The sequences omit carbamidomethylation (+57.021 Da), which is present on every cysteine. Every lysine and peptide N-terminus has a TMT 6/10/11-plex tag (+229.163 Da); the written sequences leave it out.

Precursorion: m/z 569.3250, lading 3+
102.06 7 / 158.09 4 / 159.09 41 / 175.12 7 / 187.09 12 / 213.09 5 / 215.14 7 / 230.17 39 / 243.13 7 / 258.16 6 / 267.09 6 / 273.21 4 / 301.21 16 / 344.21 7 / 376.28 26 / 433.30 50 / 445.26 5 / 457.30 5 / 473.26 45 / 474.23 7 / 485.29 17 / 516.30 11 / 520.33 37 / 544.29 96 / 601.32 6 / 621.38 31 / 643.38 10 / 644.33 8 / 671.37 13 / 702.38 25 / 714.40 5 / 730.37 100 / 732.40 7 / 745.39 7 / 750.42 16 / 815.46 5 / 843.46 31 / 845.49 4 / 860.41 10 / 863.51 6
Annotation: 376.28 [y1]; 433.30 [y2]; 520.33 [y3]; 621.38 [y4]; 750.42 [y5]; 863.51 [y6]; 344.21 [b1]; 473.26 [b2]; 544.29 [b3]; 730.37 [b4]; 843.46 [b5]; 845.49 [y6-H2O]; 445.26 [a2]; 516.30 [a3]; 702.38 [a4]; 815.46 [a5]; 215.14 [internal LE-CO]; 243.13 [internal LE]; 102.06 [immonium E]; 159.09 [immonium W]; 230.17 [intact tag]
Best candidate: NEAWILETSGK 99%
Mods: only the fixed ones; Calculated mass: 1704.9452 Da; Backbone bonds with an ion: 10 of 10; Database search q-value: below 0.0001; Protein match: Secernin-3 (Scrn3, Q3TMH2); Species: Mus musculus; Stretches of unproven order: none

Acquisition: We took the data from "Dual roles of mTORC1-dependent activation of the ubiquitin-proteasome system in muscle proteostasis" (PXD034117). The material is from Mus musculus. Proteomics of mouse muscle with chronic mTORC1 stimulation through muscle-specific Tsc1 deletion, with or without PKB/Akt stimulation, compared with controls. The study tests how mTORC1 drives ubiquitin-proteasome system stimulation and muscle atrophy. Conditions of this sample: material: skeletal muscle. Digestion protease: trypsin. Source instrument: Q Exactive HF.